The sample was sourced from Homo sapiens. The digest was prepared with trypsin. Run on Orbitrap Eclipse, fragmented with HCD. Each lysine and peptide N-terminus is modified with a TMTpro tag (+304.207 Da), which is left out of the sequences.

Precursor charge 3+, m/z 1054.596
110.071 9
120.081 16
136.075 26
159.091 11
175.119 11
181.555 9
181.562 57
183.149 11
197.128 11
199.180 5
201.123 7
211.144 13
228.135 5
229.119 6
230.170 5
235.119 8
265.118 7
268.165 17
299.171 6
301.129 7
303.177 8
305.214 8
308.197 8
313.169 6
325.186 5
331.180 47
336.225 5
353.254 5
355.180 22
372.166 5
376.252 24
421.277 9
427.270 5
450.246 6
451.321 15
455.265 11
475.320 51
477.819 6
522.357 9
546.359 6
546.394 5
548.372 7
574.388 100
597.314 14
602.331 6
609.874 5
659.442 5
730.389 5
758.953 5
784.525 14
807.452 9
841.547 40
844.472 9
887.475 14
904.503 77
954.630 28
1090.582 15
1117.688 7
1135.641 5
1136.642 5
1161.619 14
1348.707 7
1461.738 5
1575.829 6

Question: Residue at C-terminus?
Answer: That is arginine (R).

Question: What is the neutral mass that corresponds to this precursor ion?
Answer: Computed: 3160.766 Da. Method: (m/z − 1.00728) × 3.

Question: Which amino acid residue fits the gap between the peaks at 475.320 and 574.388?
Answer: For a gap of 99.068, the match is valine (V), with residue mass 99.068.

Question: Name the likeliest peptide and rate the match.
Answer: AVVPLGLYTGQLALNWAWPPIFFGAR [99%]

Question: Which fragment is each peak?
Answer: 120.081 = imm(F); 136.075 = imm(Y); 159.091 = imm(W); 175.119 = y1; 183.149 = PL-CO internal; 197.128 = VP internal; 211.144 = PL internal; 228.135 = LN internal; 265.118 = YT internal; 268.165 = PLG internal; 299.171 = GQL internal; 301.129 = NW internal; 303.177 = y3; 305.214 = cleaved tag; 308.197 = PPI internal; 355.180 = AWP internal; 372.166 = NWA internal; 376.252 = b1; 450.246 = y4; 455.265 = PPIF internal; 475.320 = b2; 546.394 = a3; 574.388 = b3; 597.314 = y5; 602.331 = PPIFF internal; 784.525 = b5; 807.452 = y7; 841.547 = b6; 887.475 = y8-NH3; 904.503 = y8; 954.630 = b7; 1090.582 = y9; 1117.688 = b8; 1161.619 = y10; 1461.738 = y12

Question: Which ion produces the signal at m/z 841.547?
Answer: What appears at m/z 841.547 is b6, namely the first 6 residues (AVVPLG), charge 1+.

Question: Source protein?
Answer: Translocator protein (TSPO, P30536), residues 78 to 103.